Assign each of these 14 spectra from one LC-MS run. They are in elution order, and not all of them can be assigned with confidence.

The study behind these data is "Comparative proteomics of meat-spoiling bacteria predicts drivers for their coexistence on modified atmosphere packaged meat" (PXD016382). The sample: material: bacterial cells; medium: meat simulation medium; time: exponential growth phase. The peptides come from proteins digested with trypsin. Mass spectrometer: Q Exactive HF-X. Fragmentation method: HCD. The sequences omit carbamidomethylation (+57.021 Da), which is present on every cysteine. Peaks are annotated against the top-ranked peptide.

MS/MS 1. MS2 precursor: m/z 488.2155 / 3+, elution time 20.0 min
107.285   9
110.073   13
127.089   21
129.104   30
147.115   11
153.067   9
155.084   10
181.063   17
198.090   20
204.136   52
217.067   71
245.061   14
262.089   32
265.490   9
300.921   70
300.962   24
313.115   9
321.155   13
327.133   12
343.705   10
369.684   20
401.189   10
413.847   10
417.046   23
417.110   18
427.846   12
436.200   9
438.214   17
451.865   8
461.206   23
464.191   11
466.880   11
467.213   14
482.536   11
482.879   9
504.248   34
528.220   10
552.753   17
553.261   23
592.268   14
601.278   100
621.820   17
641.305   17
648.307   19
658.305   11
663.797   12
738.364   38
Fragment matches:
147.115: y1+
204.136: y2+
504.248: y6+
641.305: y7+
321.155: y7++
738.364: y8+
369.684: y8++
438.214: y9++
552.753: y11++
601.278: y12++
401.189: y12+++
658.305: y13++
262.089: b2+
129.104: y1-H2O+
592.268: y12-H2O++
198.090: b2-CH4SO+
245.061: b2-NH3+
528.220: b10-H2O++
466.880: precursor-CH4SO+++
482.536: precursor-NH3+++
327.133: int. PND
464.191: int. PNDH
110.073: imm H
467.213: precursor-CH4SO+++ isotope
Candidates, best first:
1. M(ox)NPNDHPHGGGEGK, 99%
Mass error: +13.1 ppm | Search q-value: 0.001 | Order not fixed by the main ion series: N4-D5, G9-E12

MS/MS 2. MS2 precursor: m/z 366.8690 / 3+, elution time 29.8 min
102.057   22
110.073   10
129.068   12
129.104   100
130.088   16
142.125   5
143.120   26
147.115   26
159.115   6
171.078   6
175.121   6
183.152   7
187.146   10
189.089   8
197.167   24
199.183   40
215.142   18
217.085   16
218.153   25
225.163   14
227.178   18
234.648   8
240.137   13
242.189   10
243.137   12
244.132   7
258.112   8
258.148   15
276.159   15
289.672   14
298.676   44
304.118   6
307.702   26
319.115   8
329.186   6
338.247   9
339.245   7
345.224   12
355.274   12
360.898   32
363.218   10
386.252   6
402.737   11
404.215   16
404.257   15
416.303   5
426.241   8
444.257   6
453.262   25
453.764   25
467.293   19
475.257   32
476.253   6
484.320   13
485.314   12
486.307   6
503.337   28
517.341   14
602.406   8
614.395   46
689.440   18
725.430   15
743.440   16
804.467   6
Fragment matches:
147.115: y1+
218.153: y2+
404.215: y4+
475.257: y5+
130.088: y1-NH3+
329.186: y3-H2O+
143.120: a2+
Candidates, best first:
1. GLKD(-h2o)EVAGEAK, 25%
2. GLKDE(-h2o)VAGEAK, 10%

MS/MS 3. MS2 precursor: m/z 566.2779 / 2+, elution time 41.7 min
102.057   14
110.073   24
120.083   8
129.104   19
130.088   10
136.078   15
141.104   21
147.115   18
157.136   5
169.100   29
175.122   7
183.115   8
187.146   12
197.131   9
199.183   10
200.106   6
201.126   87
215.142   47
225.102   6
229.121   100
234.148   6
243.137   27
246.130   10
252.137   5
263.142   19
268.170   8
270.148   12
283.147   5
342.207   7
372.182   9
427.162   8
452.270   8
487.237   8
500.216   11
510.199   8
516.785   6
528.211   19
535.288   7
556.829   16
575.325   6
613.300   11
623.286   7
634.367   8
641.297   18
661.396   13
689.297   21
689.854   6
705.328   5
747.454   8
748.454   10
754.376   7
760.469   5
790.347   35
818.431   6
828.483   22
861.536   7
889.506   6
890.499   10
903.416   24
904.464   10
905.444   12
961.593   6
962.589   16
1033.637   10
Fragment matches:
263.142: y2+
487.237: y4+
689.297: y6+
790.347: y7+
229.121: b2+
342.207: b3+
201.126: a2+
427.162: int. SDSH
102.057: imm E
110.073: imm H
120.083: imm F
Candidates, best first:
1. VEITSDSHPF, 99%
Mass error: +14.9 ppm | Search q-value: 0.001 | Order not fixed by the main ion series: V1-E2, S5-D6, S7-H8, P9-F10

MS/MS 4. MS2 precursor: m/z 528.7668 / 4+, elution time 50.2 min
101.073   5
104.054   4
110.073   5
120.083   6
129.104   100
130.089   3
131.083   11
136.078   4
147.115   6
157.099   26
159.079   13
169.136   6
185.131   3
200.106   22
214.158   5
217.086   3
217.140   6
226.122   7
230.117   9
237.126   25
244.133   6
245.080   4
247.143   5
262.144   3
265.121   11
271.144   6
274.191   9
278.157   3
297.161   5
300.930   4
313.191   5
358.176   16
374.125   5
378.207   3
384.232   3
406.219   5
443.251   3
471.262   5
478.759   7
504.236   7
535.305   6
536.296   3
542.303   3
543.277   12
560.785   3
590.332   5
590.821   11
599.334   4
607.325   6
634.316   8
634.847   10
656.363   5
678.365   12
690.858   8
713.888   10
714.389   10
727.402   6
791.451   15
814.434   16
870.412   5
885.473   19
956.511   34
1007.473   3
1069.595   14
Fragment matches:
147.115: y1+
262.144: y2+
870.412: y7+
1007.473: y8+
504.236: y8++
560.785: y9++
634.316: y10++
690.858: y11++
129.104: y1-H2O+
130.089: y1-NH3+
244.133: y2-H2O+
471.262: y4-H2O+
358.176: y6-H2O++
217.140: a2+
104.054: imm M
110.073: imm H
120.083: imm F
Candidates, best first:
1. IMDEEILFLHHDENLDK isolated at M+1, 90%
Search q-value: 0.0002 | Order not fixed by the main ion series: I1-I6, H11-L15

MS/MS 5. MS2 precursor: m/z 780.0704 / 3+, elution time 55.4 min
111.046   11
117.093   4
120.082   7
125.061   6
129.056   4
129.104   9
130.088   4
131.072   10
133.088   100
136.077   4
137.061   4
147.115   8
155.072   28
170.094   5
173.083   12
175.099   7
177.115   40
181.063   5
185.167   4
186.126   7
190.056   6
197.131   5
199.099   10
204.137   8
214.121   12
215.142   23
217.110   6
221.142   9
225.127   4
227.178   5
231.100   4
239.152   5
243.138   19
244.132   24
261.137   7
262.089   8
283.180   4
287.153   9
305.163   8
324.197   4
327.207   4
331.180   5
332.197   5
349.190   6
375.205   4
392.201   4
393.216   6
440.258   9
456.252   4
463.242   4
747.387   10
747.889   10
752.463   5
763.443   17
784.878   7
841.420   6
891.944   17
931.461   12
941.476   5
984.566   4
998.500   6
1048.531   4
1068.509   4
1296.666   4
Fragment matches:
147.115: y1+
332.197: y3+
463.242: y4+
931.461: y8+
1068.509: y9+
784.878: y14++
841.420: y15++
891.944: y16++
941.476: y17++
998.500: y18++
243.138: b2+
456.252: b4+
129.104: y1-H2O+
130.088: y1-NH3+
225.127: b2-H2O+
324.197: b3-H2O+
215.142: a2+
327.207: int. LVN
Candidates, best first:
1. ELVNVTLSDALNHPNWAMGQK isolated at M+1, 98%
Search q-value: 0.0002 | Order not fixed by the main ion series: E1-L2, S8-N12, P14-A17, G19-Q20

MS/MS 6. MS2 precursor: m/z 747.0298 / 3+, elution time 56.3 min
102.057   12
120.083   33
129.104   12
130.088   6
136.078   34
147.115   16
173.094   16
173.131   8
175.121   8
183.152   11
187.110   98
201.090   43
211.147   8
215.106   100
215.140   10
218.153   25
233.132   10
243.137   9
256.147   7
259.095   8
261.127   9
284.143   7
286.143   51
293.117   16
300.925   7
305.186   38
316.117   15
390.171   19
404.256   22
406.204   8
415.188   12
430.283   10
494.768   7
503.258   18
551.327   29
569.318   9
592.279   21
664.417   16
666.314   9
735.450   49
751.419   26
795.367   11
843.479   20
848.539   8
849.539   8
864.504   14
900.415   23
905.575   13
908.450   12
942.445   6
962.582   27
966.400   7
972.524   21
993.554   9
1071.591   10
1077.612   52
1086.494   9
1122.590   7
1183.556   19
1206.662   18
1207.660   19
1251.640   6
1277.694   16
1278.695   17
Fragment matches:
147.115: y1+
218.153: y2+
569.318: y5+
900.415: y8+
1086.494: y9+
1183.556: y10+
592.279: y10++
211.147: b2+
503.258: b4+
908.450: b7+
129.104: y1-H2O+
130.088: y1-NH3+
795.367: y7-H2O+
183.152: a2+
286.143: int. VDA
390.171: int. PYE
406.204: int. YEI
102.057: imm E
120.083: imm F
136.078: imm Y
Candidates, best first:
1. IPYEIYEFPWSEDHVDAK isolated at M+1, 90%
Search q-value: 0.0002 | Order not fixed by the main ion series: I1-P2, Y3-E4, I5-E7, S11-D13, H14-D16

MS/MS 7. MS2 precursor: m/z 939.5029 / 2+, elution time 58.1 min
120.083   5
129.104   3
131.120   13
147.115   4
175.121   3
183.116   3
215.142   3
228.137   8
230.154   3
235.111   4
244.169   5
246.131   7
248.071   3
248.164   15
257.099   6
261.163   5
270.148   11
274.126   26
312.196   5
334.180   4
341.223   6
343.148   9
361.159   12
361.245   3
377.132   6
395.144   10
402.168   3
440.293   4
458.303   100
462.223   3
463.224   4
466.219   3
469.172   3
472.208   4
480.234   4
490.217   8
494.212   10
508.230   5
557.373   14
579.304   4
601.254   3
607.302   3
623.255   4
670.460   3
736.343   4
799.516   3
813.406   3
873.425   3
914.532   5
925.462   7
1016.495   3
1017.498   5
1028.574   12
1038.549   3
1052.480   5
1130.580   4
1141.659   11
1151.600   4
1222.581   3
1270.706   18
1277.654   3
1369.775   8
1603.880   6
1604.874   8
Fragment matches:
147.115: y1+
248.164: y2+
458.303: y4+
557.373: y5+
670.460: y6+
914.532: y8+
1028.574: y9+
1141.659: y10+
1270.706: y11+
1369.775: y12+
1603.880: y14+
274.126: b2+
361.159: b3+
508.230: b4+
607.302: b5+
736.343: b6+
129.104: y1-H2O+
230.154: y2-H2O+
440.293: y4-H2O+
343.148: b3-H2O+
490.217: b4-H2O+
246.131: a2+
480.234: a4+
579.304: a5+
215.142: int. LT
228.137: int. LN
235.111: int. SF
248.071: int. CS
312.196: int. PLT
334.180: int. SFV
377.132: int. CSF-H2O
395.144: int. CSF
463.224: int. SFVE
472.208: int. ELND
494.212: int. CSFV
120.083: imm F
1604.874: y14+ isotope
Candidates, best first:
1. ICSFVELNDEIVPLTK isolated at M+1, 99%
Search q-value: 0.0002 | Order not fixed by the main ion series: I1-C2, D9-E10, P13-L14

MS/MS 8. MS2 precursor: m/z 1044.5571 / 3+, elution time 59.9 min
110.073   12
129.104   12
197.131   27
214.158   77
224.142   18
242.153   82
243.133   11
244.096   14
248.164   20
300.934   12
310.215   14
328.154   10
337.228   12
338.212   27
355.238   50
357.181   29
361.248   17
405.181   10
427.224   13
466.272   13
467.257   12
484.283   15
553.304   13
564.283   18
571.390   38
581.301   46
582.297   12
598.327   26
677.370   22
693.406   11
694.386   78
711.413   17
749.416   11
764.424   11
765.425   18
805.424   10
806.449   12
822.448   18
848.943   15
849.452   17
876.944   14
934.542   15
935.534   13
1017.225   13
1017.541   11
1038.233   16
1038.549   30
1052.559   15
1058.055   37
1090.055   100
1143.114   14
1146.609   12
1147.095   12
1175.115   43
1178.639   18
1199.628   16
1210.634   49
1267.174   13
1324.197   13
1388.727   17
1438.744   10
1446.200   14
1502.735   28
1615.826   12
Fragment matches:
248.164: y2+
361.248: y3+
571.390: y5+
1052.559: y9+
1199.628: y10+
1502.735: y13+
1615.826: y14+
876.944: y15++
1090.055: y19++
1175.115: y21++
1210.634: y22++
1267.174: y23++
1324.197: y24++
1388.727: y25++
242.153: b2+
355.238: b3+
484.283: b4+
598.327: b5+
711.413: b6+
129.104: y1-H2O+
1438.744: y13-CH4SO+
1058.055: y19-CH4SO++
1143.114: y21-CH4SO++
224.142: b2-H2O+
337.228: b3-H2O+
338.212: b3-NH3+
466.272: b4-H2O+
467.257: b4-NH3+
581.301: b5-NH3+
693.406: b6-H2O+
694.386: b6-NH3+
765.425: b7-NH3+
822.448: b8-NH3+
934.542: b9-H2O+
935.534: b9-NH3+
749.416: b14-H2O++
806.449: b15-NH3++
214.158: a2+
1038.549: precursor-NH3+++
244.096: int. EN
328.154: int. PTE
357.181: int. IEN
427.224: int. PTEV
564.283: int. PTEVH
677.370: int. PTEVHL
110.073: imm H
Candidates, best first:
1. QLIENLAGIPTEVHLSSEFGYNM(ox)PLLTK isolated at M+1, 99%
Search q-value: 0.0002 | Order not fixed by the main ion series: Q1-L2, G8-I9, P10-V13, S16-E18, G20-M23, P24-L25, T27-K28

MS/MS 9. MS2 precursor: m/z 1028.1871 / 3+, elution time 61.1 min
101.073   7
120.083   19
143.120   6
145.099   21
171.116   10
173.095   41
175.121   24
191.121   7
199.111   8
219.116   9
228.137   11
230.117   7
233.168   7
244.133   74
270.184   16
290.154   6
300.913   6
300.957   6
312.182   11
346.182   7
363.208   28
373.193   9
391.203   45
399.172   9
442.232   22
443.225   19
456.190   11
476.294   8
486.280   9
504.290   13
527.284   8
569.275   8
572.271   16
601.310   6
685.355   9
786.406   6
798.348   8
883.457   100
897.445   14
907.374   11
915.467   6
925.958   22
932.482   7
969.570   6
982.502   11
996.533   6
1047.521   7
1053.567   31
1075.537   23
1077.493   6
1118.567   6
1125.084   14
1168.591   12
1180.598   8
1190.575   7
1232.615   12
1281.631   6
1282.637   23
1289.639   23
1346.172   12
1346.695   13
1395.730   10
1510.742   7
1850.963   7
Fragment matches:
175.121: y1+
312.182: y2+
443.225: y3+
572.271: y4+
685.355: y5+
786.406: y6+
883.457: y7+
442.232: y7++
1053.567: y9+
527.284: y9++
1168.591: y10+
1282.637: y11+
1395.730: y12+
1510.742: y13+
897.445: y15++
925.958: y16++
982.502: y17++
1075.537: y19++
1232.615: y22++
1289.639: y23++
1346.172: y24++
173.095: b2+
244.133: b3+
391.203: b4+
504.290: b5+
1118.567: b11+
1180.598: y21-NH3++
373.193: b4-H2O+
486.280: b5-H2O+
601.310: b6-NH3+
915.467: b9-NH3+
145.099: a2+
363.208: a4+
476.294: a5+
143.120: int. IG-CO
171.116: int. IG
191.121: int. AF-CO
199.111: int. PT
219.116: int. AF
228.137: int. IN
290.154: int. AAF
399.172: int. PWD
101.073: imm Q
120.083: imm F
Candidates, best first:
1. TAAFINSQVGEIGPWDINDGLPTLEMHR isolated at M+1, 99%
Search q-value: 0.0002 | Order not fixed by the main ion series: T1-A2, S7-V9, G10-E11, P14-W15, G20-L21

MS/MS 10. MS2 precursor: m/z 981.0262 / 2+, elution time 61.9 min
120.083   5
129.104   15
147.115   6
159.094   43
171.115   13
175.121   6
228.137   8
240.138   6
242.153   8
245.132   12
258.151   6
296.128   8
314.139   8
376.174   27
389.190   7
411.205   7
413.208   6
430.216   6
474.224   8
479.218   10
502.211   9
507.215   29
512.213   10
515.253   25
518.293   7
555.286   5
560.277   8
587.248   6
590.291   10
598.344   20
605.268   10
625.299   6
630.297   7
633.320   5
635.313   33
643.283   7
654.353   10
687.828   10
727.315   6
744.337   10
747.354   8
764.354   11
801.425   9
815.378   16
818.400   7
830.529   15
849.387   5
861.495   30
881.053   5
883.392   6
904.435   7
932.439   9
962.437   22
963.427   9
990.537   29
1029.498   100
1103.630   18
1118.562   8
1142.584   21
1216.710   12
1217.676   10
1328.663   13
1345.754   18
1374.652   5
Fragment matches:
175.121: y1+
861.495: y7+
990.537: y8+
1103.630: y9+
1216.710: y10+
1345.754: y11+
228.137: b2+
502.211: b4+
744.337: b6+
801.425: y13-NH3++
727.315: b6-NH3+
120.083: imm F
Candidates, best first:
1. INNCIELIEPSIEFLR isolated at M+1, 98%
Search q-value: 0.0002 | Order not fixed by the main ion series: I1-N2, N3-C4, P10-L15

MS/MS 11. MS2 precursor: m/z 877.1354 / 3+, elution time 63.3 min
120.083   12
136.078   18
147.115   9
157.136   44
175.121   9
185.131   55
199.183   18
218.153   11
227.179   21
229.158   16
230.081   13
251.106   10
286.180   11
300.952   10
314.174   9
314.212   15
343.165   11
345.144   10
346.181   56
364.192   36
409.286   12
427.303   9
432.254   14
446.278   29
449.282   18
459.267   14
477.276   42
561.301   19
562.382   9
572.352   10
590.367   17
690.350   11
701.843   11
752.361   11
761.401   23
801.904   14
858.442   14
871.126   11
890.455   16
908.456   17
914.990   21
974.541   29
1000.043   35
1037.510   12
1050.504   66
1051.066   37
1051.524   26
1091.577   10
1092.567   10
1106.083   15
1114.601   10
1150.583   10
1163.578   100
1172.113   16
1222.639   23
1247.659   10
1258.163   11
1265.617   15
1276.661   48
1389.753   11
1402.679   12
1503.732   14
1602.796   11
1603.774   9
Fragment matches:
175.121: y1+
446.278: y4+
561.301: y5+
690.350: y6+
908.456: y8+
1037.510: y9+
1150.583: y10+
1265.617: y11+
1402.679: y12+
701.843: y12++
1503.732: y13+
752.361: y13++
1602.796: y14+
801.904: y14++
858.442: y15++
914.990: y16++
1000.043: y18++
1114.601: y20++
1172.113: y21++
1222.639: y22++
1258.163: y23++
185.131: b2+
286.180: b3+
890.455: y8-H2O+
1106.083: y20-NH3++
157.136: a2+
871.126: precursor-NH3+++
199.183: int. IL-CO
227.179: int. IL
314.212: int. IVT
345.144: int. TDQ
120.083: imm F
Candidates, best first:
1. IATDQTGILIVTHDLEFAEDIGTR isolated at M+1, 99%
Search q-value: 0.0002 | Order not fixed by the main ion series: Q5-T6, G7-I8, F17-A18, I21-T23

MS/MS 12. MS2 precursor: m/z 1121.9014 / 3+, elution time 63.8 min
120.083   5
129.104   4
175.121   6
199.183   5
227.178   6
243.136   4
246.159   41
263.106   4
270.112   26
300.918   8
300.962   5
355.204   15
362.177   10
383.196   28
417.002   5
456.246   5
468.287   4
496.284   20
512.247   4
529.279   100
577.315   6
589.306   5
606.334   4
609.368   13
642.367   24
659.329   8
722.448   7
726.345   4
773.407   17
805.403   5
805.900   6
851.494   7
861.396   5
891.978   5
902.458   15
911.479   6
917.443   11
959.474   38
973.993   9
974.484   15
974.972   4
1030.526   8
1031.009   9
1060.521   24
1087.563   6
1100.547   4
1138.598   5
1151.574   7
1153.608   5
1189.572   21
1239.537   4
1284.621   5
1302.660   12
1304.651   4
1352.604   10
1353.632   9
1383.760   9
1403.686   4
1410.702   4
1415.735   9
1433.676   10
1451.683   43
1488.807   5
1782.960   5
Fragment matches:
175.121: y1+
246.159: y2+
529.279: y5+
642.367: y6+
773.407: y7+
902.458: y8+
959.474: y9+
1060.521: y10+
1189.572: y11+
1302.660: y12+
1415.735: y13+
1239.537: b11+
1352.604: b12+
1451.683: b13+
726.345: b13++
917.443: b17++
973.993: b18++
1030.526: b19++
512.247: y5-NH3+
1433.676: b13-H2O+
199.183: int. II-CO
227.178: int. II
243.136: int. EI
270.112: int. PGD
383.196: int. PGDI
496.284: int. PGDII
609.368: int. PGDIIL
Candidates, best first:
1. EGQTEEIDAHELVPGDIILLETGEMIPADAR isolated at M+2, 98%
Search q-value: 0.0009 | Order not fixed by the main ion series: E1-E11, P14-I17, P27-D29

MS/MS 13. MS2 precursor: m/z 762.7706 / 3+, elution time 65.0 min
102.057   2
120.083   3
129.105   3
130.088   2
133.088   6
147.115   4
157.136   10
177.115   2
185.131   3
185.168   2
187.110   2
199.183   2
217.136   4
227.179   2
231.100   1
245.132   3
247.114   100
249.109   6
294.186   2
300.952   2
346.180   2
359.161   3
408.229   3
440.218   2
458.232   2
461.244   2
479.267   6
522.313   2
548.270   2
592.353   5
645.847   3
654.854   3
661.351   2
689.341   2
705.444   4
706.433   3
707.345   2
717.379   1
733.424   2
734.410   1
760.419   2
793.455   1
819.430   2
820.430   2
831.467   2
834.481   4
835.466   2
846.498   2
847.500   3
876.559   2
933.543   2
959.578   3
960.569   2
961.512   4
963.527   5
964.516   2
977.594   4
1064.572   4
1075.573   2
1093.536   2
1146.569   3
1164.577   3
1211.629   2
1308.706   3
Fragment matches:
147.115: y1+
294.186: y2+
408.229: y3+
479.267: y4+
592.353: y5+
705.444: y6+
834.481: y7+
963.527: y8+
1064.572: y9+
1308.706: y11+
654.854: y11++
185.131: b2+
706.433: b7+
977.594: b10+
129.105: y1-H2O+
130.088: y1-NH3+
645.847: y11-H2O++
959.578: b10-H2O+
157.136: a2+
346.180: int. TPF
102.057: imm E
120.083: imm F
Candidates, best first:
1. AIGITHIGLTPFTEELIANFK isolated at M+1, 99%
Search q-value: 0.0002 | Order not fixed by the main ion series: A1-I2, G3-I7, G8-T10, P11-F12

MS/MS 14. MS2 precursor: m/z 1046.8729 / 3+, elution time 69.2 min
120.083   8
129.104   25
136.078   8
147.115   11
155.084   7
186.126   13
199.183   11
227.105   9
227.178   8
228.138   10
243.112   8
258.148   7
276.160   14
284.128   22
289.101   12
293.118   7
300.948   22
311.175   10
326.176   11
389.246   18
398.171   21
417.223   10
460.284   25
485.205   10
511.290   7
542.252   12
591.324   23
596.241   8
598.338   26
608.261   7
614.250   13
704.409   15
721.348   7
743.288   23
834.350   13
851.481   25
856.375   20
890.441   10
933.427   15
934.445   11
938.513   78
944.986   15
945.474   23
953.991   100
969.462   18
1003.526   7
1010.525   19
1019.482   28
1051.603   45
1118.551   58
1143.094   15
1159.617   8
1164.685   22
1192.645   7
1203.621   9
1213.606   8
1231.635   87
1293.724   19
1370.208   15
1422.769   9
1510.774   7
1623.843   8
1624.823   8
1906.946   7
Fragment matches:
147.115: y1+
276.160: y2+
389.246: y3+
460.284: y4+
591.324: y5+
704.409: y6+
851.481: y7+
938.513: y8+
1051.603: y9+
1164.685: y10+
1293.724: y11+
1422.769: y12+
1623.843: y14+
1906.946: y17+
953.991: y17++
1010.525: y18++
186.126: b2+
511.290: b5+
890.441: b8+
1019.482: b9+
1118.551: b10+
1231.635: b11+
129.104: y1-H2O+
258.148: y2-H2O+
944.986: y17-H2O++
945.474: y17-NH3++
155.084: int. PG
199.183: int. LL-CO
227.105: int. PE
227.178: int. LL
284.128: int. PGE
293.118: int. YE
326.176: int. PEV
398.171: int. PGEN
485.205: int. PGENS
542.252: int. PEVTD
614.250: int. PGENSE
120.083: imm F
136.078: imm Y
Candidates, best first:
1. GKPEVTDYEVLPGENSEELLSFIMALEK isolated at M+1, 99%
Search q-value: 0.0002 | Order not fixed by the main ion series: G1-K2, P3-V5, T6-Y8, P12-E14, N15-S16